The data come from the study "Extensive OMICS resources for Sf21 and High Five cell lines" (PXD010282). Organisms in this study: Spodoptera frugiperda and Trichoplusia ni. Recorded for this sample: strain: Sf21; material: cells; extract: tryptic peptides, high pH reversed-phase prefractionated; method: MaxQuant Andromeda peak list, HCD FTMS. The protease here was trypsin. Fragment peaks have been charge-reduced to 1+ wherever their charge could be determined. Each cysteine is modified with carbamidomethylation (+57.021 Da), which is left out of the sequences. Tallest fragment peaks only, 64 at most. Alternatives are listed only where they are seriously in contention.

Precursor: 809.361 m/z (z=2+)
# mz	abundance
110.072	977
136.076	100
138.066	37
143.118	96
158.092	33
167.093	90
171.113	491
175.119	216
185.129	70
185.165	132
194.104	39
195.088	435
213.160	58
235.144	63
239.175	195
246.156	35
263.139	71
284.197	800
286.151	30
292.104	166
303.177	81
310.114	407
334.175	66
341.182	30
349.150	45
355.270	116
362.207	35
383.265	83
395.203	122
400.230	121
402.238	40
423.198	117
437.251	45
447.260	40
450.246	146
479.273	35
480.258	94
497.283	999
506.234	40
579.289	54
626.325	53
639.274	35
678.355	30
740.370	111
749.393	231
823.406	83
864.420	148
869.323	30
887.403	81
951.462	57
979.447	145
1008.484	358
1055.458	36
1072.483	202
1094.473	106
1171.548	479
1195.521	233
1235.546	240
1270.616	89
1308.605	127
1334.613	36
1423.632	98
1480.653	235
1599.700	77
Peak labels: 175.119: y1 | 246.156: y2 | 303.177: y3 | 450.246: y4 | 579.289: y5 | 678.355: y6 | 749.393: y7 | 864.420: y8 | 979.447: y9 | 1094.473: y10 | 1195.521: y11 | 1308.605: y12 | 1423.632: y13 | 1480.653: y14 | 195.088: b2 | 310.114: b3 | 423.198: b4 | 639.274: b6 | 869.323: b8 | 158.092: y1-NH3 | 286.151: y3-NH3 | 292.104: b3-H2O | 506.234: b5-H2O | 167.093: a2 | 395.203: a4 | 143.118: internal-AV-CO | 171.113: internal-AV | 110.072: H immonium
Ranking: {"HGDITDDDAVEFGAR": "99%"}
Mods: none
Molecular formula: C67H100N20O27
Theoretical neutral mass: 1616.7067 Da
Neutral mass: 1616.707 Da
Residues the ladder does not order: none